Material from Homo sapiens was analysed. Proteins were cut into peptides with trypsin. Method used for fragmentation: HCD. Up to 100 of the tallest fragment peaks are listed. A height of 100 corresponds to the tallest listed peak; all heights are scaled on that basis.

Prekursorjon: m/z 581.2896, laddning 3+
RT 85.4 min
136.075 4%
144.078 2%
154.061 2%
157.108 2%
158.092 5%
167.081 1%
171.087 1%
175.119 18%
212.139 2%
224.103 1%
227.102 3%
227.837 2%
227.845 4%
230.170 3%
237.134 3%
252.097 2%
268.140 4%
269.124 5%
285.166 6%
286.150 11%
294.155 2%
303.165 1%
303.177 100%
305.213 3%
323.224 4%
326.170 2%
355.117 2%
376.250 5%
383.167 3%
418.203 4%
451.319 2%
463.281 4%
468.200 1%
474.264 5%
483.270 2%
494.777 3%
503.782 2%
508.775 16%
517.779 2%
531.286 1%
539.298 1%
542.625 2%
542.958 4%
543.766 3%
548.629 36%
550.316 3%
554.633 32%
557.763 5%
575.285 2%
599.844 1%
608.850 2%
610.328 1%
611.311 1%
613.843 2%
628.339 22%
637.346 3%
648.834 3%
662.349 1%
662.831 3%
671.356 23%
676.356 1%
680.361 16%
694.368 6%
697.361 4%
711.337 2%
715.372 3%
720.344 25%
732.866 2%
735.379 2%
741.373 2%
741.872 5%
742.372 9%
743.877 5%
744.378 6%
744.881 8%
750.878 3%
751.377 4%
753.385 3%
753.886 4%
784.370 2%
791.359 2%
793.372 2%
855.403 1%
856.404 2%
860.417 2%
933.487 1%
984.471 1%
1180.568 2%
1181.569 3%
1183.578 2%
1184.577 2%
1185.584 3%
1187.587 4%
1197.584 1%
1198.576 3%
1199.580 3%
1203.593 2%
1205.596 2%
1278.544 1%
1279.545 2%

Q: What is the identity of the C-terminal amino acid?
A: Arginine, written R.

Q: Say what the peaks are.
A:
175.119 y1 +R
303.177 y2 +Q
418.203 y3 +D
531.286 y4 +L
628.339 y5 +P
376.250 b1 +[TMTpro]-A
463.281 b2 +S
550.316 b3 +S
637.346 b4 +S
694.368 b5 +G
474.264 b7 2+ +PR
557.763 b8 2+ +S[Phospho]
662.831 b10 2+ +PL
720.344 b11 2+ +D
784.370 b12 2+ +Q
157.108 y1-H2O
158.092 y1-NH3
285.166 y2-H2O
286.150 y2-NH3
610.328 y5-H2O
611.311 y5-NH3
697.361 y6-H3PO4
676.356 b5-H2O
508.775 b8-H3PO4 2+
613.843 b10-H3PO4 2+
671.356 b11-H3PO4 2+
711.337 b11-H2O 2+
735.379 b12-H3PO4 2+
548.629 parent-H3PO4 3+
575.285 parent-H2O 3+
326.170 internal PLD
305.213 intact tag

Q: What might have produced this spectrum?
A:
1. [TMTpro]-ASSSGPRS[Phospho]PLDQR | almost certain

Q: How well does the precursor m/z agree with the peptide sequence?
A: theoretical_mz=581.2900; error=-0.6 ppm.

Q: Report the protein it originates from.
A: Chromodomain-helicase-DNA-binding protein 1 (CHD1, O14646), residues 1670 to 1682.

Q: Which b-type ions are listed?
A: b1, b2, b3, b4, b5, b7, b8, b10, b11 and b12.

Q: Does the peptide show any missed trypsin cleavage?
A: The chain stayed uncut after R7, which makes 1.